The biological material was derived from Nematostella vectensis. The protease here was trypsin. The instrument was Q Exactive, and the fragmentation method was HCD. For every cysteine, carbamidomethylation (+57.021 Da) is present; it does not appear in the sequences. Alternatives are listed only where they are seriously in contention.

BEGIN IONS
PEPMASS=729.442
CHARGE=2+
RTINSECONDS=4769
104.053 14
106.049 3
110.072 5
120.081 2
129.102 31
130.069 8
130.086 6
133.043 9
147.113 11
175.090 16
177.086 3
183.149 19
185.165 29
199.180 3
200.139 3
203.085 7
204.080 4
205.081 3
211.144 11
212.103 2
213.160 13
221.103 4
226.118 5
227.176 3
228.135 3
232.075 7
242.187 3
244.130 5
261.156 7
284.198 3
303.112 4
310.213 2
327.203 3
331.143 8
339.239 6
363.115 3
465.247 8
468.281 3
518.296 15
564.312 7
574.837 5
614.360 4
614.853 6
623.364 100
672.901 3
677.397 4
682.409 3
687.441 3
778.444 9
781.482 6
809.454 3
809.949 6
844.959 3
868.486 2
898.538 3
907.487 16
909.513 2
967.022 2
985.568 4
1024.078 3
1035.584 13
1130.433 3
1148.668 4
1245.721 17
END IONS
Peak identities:
147.113 y1
261.156 y2
465.247 y4
564.312 y5
677.397 y6
778.444 y7
907.487 y8
1035.584 y9
518.296 y9^2+
1148.668 y10
574.837 y10^2+
1245.721 y11
623.364 y11^2+
672.901 y12^2+
213.160 b2
310.213 b3
781.482 b7
129.102 y1-H2O
130.086 y1-NH3
244.130 y2-NH3
614.360 y11-H2O^2+
614.853 y11-NH3^2+
185.165 a2
183.149 int PL-CO
211.144 int PL
242.187 int LK
339.239 int PLK
468.281 int PLKE
682.409 int PLKETI
120.081 imm(F)
ID: LVPLKETIVGFNK
How sure: 99%
Other possibilities: nothing close
PTMs: none
Calculated mass: 1456.8654 Da
Explained intensity: 70%
Bonds covered: 11 of 12
Protein match: ATP synthase subunit beta (NEMVEDRAFT_v1g230667, A7SPP0)
Position in protein: 369-381
Species: Nematostella vectensis